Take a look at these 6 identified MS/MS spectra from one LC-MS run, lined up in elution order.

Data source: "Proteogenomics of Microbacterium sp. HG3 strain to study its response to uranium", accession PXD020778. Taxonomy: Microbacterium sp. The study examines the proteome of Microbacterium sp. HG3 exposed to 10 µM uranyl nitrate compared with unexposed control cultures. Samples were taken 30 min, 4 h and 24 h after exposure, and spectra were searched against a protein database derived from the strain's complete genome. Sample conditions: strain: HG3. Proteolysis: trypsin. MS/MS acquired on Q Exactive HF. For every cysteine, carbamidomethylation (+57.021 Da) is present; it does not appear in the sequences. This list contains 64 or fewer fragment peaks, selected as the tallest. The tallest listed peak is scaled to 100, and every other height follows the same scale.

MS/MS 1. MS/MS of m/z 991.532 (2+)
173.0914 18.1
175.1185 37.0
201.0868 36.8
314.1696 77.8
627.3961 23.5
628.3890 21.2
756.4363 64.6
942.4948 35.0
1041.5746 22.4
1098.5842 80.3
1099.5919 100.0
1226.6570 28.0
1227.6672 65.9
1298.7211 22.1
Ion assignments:
y1: 175.1185
y5: 627.3961
y6: 756.4363
y8: 942.4948
y9: 1041.5746
y10: 1098.5842
b2: 201.0868
b3: 314.1696
a2: 173.0914
y10 13C: 1099.5919
Call: EALLEEAKGVADEPNIKR
Reliability: 90%
PTMs: none
Bonds covered: 8 of 17
Neutral mass: 1981.049 Da
Residues whose order the peaks leave open: E1-A2, L4-K8, A11-D12, P14-K17

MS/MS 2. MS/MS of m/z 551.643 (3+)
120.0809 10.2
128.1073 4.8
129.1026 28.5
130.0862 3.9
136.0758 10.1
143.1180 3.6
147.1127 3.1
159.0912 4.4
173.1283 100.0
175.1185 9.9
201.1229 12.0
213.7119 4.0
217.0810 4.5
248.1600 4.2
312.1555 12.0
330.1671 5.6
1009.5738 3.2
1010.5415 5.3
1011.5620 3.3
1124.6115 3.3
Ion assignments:
y1: 147.1127
y2: 248.1600
y9: 1010.5415
b2: 201.1229
y1-H2O: 129.1026
y1-NH3: 130.0862
a2: 173.1283
int(DT): 217.0810
int(DTI-H2O): 312.1555
int(DTI): 330.1671
imm. F: 120.0809
Call: TVDTILFDKTGTLTK
Reliability: 90%
PTMs: none
Bonds covered: 4 of 14
Neutral mass: 1651.907 Da
Residues whose order the peaks leave open: T1-V2, D3-L6, F7-L13

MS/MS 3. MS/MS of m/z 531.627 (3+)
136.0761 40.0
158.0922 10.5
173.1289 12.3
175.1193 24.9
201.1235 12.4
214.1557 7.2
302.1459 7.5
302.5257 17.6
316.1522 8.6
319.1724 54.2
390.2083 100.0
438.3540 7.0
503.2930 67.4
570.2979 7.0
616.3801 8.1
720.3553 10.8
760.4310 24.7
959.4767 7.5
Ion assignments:
y1: 175.1193
y3: 319.1724
y4: 390.2083
y5: 503.2930
y6: 616.3801
y8: 760.4310
b6: 720.3553
y1-NH3: 158.0922
y3-NH3: 302.1459
b9-H2O: 959.4767
a2: 214.1557
int(SL-CO): 173.1289
int(SL): 201.1235
int(SLD): 316.1522
imm. Y: 136.0761
Call: QLYSLDLGSLIAGSR
Reliability: 99%
PTMs: none
Bonds covered: 7 of 14
Neutral mass: 1591.859 Da
Residues whose order the peaks leave open: Q1-D6, G8-S9, G13-S14

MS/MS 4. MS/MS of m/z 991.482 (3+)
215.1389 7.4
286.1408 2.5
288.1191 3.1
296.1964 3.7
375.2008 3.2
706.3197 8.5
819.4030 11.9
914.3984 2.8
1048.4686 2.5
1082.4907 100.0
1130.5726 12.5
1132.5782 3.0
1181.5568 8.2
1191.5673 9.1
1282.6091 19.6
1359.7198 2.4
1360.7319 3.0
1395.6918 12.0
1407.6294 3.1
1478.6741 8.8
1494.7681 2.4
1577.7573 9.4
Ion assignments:
y3: 375.2008
y7: 914.3984
y9: 1082.4907
y10: 1181.5568
y11: 1282.6091
y12: 1395.6918
y13: 1494.7681
b6: 706.3197
b7: 819.4030
b11: 1191.5673
b13: 1407.6294
b14: 1478.6741
b15: 1577.7573
int(IT): 215.1389
int(LGD): 286.1408
int(TDA): 288.1191
Call: RDAEAYLGDTVTDAVITVPAYFNDAER
Reliability: 90%
PTMs: none
Bonds covered: 11 of 26
Neutral mass: 2971.424 Da
Residues whose order the peaks leave open: R1-Y6, G8-V11, T12-D13, P19-A20, Y21-D24, A25-R27

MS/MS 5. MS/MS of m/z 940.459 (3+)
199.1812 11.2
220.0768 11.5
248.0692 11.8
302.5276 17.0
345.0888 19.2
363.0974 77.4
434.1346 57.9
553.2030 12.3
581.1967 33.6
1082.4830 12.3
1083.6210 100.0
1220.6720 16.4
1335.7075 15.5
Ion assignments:
y10: 1083.6210
y11: 1220.6720
y12: 1335.7075
b2: 248.0692
b3: 363.0974
b4: 434.1346
b5: 581.1967
b3-H2O: 345.0888
a2: 220.0768
Call: CSDAFIQEAVSYLDHPQEGATVILR
Reliability: 90%
PTMs: only the fixed ones
Bonds covered: 7 of 24
Neutral mass: 2818.355 Da
Residues whose order the peaks leave open: C1-S2, I6-L13, P16-R25

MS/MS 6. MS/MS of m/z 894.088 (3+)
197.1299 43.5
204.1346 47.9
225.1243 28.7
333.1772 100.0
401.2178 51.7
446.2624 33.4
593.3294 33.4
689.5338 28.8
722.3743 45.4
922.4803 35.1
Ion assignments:
y2: 204.1346
y3: 333.1772
y4: 446.2624
y5: 593.3294
y6: 722.3743
y8: 922.4803
b2: 225.1243
a2: 197.1299
Call: (pyro)-QLGFSDDQFGHISTGGGASLEFLEGK
Reliability: 90%
PTMs: cyclisation to pyroglutamate on the N-terminus
Bonds covered: 7 of 25
Neutral mass: 2679.242 Da
Residues whose order the peaks leave open: Q1-L2, G3-A18, S19-L20, G25-K26